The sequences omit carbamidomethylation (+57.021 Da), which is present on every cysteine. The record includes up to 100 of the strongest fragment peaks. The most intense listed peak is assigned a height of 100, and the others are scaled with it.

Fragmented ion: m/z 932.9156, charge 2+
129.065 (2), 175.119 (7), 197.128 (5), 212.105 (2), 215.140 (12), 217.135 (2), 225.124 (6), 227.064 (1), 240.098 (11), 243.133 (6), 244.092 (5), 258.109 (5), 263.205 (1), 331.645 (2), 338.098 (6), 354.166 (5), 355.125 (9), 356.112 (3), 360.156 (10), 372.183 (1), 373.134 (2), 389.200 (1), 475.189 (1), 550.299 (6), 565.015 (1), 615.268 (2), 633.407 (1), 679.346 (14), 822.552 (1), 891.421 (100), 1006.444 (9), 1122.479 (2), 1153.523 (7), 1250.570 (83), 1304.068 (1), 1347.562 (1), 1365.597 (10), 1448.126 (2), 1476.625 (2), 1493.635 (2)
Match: ELEQDPFDPDEFVER
Assignment confidence: confident, 99%
PTMs: none
Monoisotopic mass: 1863.8163 Da
Precursor error: +0.2 ppm
Explained intensity: 90%
Order taken from the database: E1-L2, P9-D10, F12-E14
Peaks accounted for:
175.12 → y1
215.14 → a2
225.12 → b2-H2O
240.10 → internal-EQ-H2O
243.13 → b2
244.09 → internal-QD
258.11 → internal-EQ
354.17 → b3-H2O
355.13 → internal-EQD-H2O
360.16 → internal-DPF
372.18 → b3
373.13 → internal-EQD
550.30 → y4
615.27 → b5
679.35 → y5
891.42 → y7
1006.44 → y8
1153.52 → y9
1250.57 → y10
1347.56 → y11-H2O
1365.60 → y11
1476.63 → y12-NH3
1493.64 → y12

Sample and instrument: The study's record names Spodoptera frugiperda and Trichoplusia ni. Sample details: strain: High Five; material: cells; extract: tryptic peptides, high pH reversed-phase prefractionated; method: MaxQuant Andromeda peak list, HCD FTMS. The peptides result from digestion with trypsin. Fragments with a clear isotope pattern were recalculated as singly charged ions.